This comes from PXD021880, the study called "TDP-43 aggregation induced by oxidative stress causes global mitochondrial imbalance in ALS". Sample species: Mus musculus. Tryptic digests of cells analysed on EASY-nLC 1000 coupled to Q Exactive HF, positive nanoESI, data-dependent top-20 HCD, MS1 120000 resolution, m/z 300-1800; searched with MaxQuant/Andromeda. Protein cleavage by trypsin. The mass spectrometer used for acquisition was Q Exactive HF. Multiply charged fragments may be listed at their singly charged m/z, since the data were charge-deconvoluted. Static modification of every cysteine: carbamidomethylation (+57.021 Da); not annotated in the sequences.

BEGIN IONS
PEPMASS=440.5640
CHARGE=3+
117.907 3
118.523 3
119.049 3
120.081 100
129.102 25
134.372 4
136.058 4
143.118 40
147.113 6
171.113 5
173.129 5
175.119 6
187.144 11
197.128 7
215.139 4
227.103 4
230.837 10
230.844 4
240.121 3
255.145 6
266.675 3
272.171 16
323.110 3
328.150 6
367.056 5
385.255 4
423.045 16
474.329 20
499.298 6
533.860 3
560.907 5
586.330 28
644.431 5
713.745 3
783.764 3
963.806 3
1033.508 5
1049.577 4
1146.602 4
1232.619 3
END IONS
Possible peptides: {"KMPETFSNLPR": "99%"}
PTMs: none; Molecular formula: C58H94N16O17S; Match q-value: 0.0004; From protein: NEDD4 family-interacting protein 1 (Ndfip1, Q8R0W6); Residues: 204-214; Observed mass: 1318.670 Da; Order taken from the database: K1-F6
Peak annotations: 120.081 is imm(F), 586.330 is y5, 272.171 is y2, 175.119 is y1, 255.145 is y2-NH3, 499.298 is y4, 328.150 is PET internal, 385.255 is y3, 227.103 is PE internal